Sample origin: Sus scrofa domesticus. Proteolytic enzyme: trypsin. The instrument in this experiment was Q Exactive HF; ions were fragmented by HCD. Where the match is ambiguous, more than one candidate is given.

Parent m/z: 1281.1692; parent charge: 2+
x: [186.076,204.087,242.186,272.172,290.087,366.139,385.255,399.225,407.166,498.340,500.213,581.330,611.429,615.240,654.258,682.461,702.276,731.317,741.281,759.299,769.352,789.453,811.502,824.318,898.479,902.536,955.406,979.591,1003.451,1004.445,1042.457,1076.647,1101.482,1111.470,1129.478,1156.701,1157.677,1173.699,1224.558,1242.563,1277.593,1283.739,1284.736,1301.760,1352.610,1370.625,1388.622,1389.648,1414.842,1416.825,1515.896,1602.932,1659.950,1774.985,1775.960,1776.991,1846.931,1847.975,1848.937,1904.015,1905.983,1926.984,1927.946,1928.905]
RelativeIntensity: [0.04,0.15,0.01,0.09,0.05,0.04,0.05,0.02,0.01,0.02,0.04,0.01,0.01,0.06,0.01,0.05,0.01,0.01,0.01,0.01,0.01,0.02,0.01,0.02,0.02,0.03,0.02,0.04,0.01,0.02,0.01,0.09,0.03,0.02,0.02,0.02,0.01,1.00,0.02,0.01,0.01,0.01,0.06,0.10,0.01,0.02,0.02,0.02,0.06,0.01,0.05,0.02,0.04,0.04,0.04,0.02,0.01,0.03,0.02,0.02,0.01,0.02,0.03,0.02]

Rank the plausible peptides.
1. LSSPSWEDGSTLQPPPAEALLLPR (99%)

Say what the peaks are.
  272.172 y2
  385.255 y3
  498.340 y4
  500.213 internal-PSWE
  611.429 y5
  615.240 internal-PSWED
  682.461 y6
  769.352 b7-H2O
  811.502 y7
  979.591 y9
  1076.647 y10
  1129.478 b11-H2O
  1173.699 y11
  1242.563 b12-H2O
  1283.739 y12-H2O
  1284.736 y12-NH3
  1301.760 y12
  1370.625 b13-H2O
  1388.622 b13
  1414.842 y13
  1515.896 y14
  1602.932 y15
  1659.950 y16
  1774.985 y17
  1904.015 y18

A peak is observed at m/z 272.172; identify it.
m/z 272.172 is labelled y2, which refers to the last 2 residues (PR), charge 1+.

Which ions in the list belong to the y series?
y2, y3, y4, y5, y6, y7, y9, y10, y11, y12, y13, y14, y15, y16, y17 and y18.